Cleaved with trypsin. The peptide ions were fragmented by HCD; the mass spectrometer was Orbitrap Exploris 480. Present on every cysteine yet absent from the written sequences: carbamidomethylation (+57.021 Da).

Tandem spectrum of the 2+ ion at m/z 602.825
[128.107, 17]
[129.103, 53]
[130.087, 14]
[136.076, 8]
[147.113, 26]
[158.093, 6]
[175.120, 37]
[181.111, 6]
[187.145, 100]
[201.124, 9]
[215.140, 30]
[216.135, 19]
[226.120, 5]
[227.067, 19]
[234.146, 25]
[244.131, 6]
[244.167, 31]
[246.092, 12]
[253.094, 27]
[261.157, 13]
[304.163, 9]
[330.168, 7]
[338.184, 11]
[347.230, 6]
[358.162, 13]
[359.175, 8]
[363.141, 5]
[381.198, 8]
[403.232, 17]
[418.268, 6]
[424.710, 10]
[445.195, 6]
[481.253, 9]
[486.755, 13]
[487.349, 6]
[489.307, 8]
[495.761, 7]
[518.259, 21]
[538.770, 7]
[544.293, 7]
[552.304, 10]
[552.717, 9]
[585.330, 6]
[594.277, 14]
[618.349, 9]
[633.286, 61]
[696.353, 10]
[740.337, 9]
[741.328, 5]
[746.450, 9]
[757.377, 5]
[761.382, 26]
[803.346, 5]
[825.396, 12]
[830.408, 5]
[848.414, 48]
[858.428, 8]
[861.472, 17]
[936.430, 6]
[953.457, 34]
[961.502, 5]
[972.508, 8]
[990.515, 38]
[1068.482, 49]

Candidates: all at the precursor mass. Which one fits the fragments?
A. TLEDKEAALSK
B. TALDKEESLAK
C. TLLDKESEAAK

A, which is TLEDKEAALSK.

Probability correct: 99%
Annotation: y1 = 147.11 | y2 = 234.15 | y3 = 347.23 | y4 = 418.27 | y5 = 489.31 | y6 = 618.35 | y7 = 746.45 | y8 = 861.47 | y9 = 990.52 | y9++ = 495.76 | y10++ = 552.30 | b2 = 215.14 | b8 = 858.43 | y1-H2O = 129.10 | y1-NH3 = 130.09 | y2-H2O = 216.14 | y9-H2O = 972.51 | y9-H2O++ = 486.76 | a2 = 187.15 | int. LED = 358.16